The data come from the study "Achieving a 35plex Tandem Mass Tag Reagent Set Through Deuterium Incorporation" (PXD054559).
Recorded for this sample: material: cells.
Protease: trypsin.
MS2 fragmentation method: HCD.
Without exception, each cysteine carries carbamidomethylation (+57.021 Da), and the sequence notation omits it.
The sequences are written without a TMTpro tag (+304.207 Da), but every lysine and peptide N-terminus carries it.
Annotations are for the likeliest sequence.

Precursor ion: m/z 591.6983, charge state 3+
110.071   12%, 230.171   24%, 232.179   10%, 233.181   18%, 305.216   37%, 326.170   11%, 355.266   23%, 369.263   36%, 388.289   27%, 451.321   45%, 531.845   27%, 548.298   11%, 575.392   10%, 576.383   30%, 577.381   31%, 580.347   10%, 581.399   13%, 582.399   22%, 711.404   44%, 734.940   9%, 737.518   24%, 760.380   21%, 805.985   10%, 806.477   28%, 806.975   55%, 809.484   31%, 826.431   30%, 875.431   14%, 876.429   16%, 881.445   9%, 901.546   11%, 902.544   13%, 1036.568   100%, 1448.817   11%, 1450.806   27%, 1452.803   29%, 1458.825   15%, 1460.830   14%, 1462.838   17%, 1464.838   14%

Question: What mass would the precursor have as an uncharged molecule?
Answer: Take the m/z, subtract 1.00728, multiply what remains by 3, and you get 1772.073 Da.

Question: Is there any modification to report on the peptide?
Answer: No reportable modification.

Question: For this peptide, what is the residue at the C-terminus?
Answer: Lysine, K.

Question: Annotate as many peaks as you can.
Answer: intact tag at 305.216; int PID at 326.170; b1++ at 369.263; y1 at 451.321; b4++ at 531.845; y3 at 711.404; b1 at 737.518; y4 at 826.431; y6 at 1036.568

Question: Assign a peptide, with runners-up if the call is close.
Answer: KPIDMEK, 0.98

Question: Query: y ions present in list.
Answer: y1, y3, y4 and y6.